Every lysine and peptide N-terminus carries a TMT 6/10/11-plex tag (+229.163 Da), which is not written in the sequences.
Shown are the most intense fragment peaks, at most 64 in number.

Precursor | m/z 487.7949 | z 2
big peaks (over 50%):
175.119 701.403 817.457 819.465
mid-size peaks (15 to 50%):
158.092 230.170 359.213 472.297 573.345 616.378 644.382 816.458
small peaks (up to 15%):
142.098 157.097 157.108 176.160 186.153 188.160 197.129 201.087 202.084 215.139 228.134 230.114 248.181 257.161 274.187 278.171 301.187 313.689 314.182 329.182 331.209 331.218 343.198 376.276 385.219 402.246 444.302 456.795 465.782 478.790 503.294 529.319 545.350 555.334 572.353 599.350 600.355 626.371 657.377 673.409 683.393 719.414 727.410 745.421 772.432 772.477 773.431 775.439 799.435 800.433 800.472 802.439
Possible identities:
1. EITAGVR (secure, 99%)
PTMs: only the fixed ones
Molecular formula: C39[13C]4H76N11[15N]O13
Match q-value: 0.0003
Source protein: Cathepsin F (CtsF, Q9VN93)
Protein positions: 98-104
Residues whose order the peaks leave open: none
Peak labels: 157.097 internal GV, 157.108 y1-H2O, 158.092 y1-NH3, 175.119 y1, 197.129 internal IT-H2O, 215.139 internal IT, 228.134 internal AGV, 230.114 internal TAG, 230.170 tag ion, 257.161 y2-NH3, 274.187 y2, 314.182 y3-NH3, 329.182 internal TAGV, 331.209 y3, 331.218 a1, 343.198 internal ITAG, 359.213 b1, 385.219 y4-NH3, 402.246 y4, 444.302 a2, 472.297 b2, 478.790 p-H2O 2+, 503.294 y5, 545.350 a3, 555.334 b3-H2O, 573.345 b3, 599.350 y6-NH3, 616.378 y6, 626.371 b4-H2O, 644.382 b4, 673.409 a5, 683.393 b5-H2O, 701.403 b5, 772.477 a6, 800.472 b6

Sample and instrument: Sampled organism(s): Drosophila melanogaster. Experimental condition: run type: fraction series; strain: w1118; material: thorax (skeletal muscle), male; mixed conditions: age 1 week and 8 weeks; fraction: 10. Cleavage enzyme: trypsin. Data were collected with HCD fragmentation on Orbitrap Fusion.